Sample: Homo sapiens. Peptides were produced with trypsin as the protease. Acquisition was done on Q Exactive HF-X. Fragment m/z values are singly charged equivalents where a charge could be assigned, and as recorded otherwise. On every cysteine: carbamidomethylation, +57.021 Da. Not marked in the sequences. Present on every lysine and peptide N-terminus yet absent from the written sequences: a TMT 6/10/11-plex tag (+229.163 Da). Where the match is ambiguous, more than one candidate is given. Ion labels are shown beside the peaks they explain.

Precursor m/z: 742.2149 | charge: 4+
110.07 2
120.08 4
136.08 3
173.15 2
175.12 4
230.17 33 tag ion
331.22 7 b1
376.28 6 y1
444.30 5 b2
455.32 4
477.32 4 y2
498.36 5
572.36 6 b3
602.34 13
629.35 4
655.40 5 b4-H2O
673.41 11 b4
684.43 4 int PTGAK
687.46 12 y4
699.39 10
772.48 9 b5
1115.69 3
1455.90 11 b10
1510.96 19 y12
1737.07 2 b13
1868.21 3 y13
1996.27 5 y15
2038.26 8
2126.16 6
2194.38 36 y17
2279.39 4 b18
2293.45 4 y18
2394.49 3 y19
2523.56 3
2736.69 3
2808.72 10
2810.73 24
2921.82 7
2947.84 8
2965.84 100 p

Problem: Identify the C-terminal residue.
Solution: K (lysine).

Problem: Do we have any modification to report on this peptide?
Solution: The answer is no.

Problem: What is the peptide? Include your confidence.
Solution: TIQTVPTGAKPAILTATRPITK
Match confidence: 0.99
Runners-up: none in contention

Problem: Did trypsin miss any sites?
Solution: No.

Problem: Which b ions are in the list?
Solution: b1, b2, b3, b4, b5, b10, b13 and b18.